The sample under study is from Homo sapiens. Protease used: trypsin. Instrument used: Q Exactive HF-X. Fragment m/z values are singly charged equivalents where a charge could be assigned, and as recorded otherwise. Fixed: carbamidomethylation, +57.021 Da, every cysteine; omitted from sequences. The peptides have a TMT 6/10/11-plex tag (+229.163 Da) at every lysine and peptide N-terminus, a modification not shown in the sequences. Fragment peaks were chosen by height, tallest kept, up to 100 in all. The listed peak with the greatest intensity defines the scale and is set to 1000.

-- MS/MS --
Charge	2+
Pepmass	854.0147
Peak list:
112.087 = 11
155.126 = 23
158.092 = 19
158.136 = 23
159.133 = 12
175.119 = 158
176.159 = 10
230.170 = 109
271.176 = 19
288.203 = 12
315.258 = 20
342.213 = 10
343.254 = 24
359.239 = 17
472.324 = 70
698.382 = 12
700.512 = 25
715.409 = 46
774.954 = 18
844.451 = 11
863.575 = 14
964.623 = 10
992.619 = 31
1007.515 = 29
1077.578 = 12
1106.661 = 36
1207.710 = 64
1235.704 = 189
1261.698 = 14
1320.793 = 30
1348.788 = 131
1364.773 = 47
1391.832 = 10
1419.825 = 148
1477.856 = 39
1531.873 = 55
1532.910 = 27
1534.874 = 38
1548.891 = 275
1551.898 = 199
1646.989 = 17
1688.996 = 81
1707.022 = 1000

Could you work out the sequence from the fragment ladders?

The neutral mass is 1706.015 Da for the 2+ precursor at m/z 854.0147.

y fragments, read from the C-terminus, starting with one water and one proton (19.018):
y1 175.119: +156.101 = R
y2 288.203: +113.084 = L/I
y3 359.239: +71.036 = A
y4 472.324: +113.085 = L/I
y6 715.409: +243.085 = tentatively D + Q, or E + N, or G + W, order unknown
y7 844.451: +129.042 = E
y8 1007.515: +163.064 = Y
y9 1364.773: +357.258 = K(+229.16)
MH+ - last y ion: 342.25 = L/I with the terminal +229.16

b ladder as read from the N-terminus, with a proton (1.007) as the base:
b1 343.254: +342.247 = L/I with the terminal +229.16
b2 700.512: +357.258 = K(+229.16)
b3 863.575: +163.063 = Y
b4 992.619: +129.044 = E
b5 1106.661: +114.042 = N
b6 1235.704: +129.043 = E
b7 1348.788: +113.084 = L/I
b8 1419.825: +71.037 = A
b9 1532.910: +113.085 = L/I
Beyond the last b ion, up to the whole peptide (MH+, less water): 156.10 = R

For the matched peptide, LKYENELALR, the calculated mass is 1706.013 Da. The steps do not tell L from I, so the letters chosen there are not shown by the ladders.

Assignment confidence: 0.99
Peaks accounted for:
175.119: y1 +R
288.203: y2 +L
359.239: y3 +A
472.324: y4 +L
715.409: y6 +NE
844.451: y7 +E
1007.515: y8 +Y
1364.773: y9 +K
343.254: b1 +L
700.512: b2 +K
863.575: b3 +Y
992.619: b4 +E
1106.661: b5 +N
1235.704: b6 +E
1348.788: b7 +L
1419.825: b8 +A
1532.910: b9 +L
158.092: y1-NH3
271.176: y2-NH3
342.213: y3-NH3
698.382: y6-NH3
315.258: a1
964.623: a4
1207.710: a6
1320.793: a7
1391.832: a8
1707.022: precursor
112.087: immonium R-NH3
230.170: cleaved tag